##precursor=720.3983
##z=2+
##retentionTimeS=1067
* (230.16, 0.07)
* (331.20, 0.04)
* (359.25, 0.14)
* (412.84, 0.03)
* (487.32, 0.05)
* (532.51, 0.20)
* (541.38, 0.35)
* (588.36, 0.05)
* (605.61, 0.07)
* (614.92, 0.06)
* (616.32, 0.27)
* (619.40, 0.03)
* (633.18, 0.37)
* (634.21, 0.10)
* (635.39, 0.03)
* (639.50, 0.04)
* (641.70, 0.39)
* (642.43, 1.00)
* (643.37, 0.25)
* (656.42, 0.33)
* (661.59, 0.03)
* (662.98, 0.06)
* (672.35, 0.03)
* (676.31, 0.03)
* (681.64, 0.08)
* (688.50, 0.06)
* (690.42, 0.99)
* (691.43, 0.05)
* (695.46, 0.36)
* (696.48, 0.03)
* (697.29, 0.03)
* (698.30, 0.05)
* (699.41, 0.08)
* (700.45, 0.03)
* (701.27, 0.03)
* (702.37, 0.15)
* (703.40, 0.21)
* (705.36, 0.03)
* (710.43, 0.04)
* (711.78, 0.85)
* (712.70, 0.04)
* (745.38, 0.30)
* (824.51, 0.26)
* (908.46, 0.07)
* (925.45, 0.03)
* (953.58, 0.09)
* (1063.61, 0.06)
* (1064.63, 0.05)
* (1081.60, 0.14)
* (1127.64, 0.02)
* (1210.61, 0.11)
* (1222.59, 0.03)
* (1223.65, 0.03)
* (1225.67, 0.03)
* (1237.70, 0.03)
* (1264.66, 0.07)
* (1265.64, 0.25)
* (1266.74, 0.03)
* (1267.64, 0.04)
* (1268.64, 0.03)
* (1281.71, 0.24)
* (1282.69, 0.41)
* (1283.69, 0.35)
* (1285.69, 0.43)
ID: (tmt)-EQEEYK(tmt)R - high
Mods: a TMT 6/10/11-plex tag on the N-terminus and a TMT 6/10/11-plex tag on K6
Elemental formula: C57[13C]8H104N14[15N]2O20
Monoisotopic mass: 1438.7822 Da
Error: -0.1 ppm
Matched intensity: 35%
Backbone bonds with an ion: 6 of 6
Residues whose order the peaks leave open: none
Matched peaks: y3 = 695.46 | y4 = 824.51 | y4++ = 412.84 | y5 = 953.58 | y6 = 1081.60 | y6++ = 541.38 | b1 = 359.25 | b2 = 487.32 | b3 = 616.32 | b4 = 745.38 | b5 = 908.46 | b6 = 1265.64 | y6-H2O = 1063.61 | a1 = 331.20 | a3 = 588.36 | a6 = 1237.70 | y2 or y6-H2O++ = 532.51 | prec-H2O++ = 711.78 | y3 13C = 696.48 | b6 13C = 1266.74

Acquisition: The biological source of the sample is Homo sapiens. Protease: trypsin. Fragmentation: CID; instrument: Orbitrap Fusion Lumos. Low-resolution MS/MS; allow 0.5 m/z on fragment masses.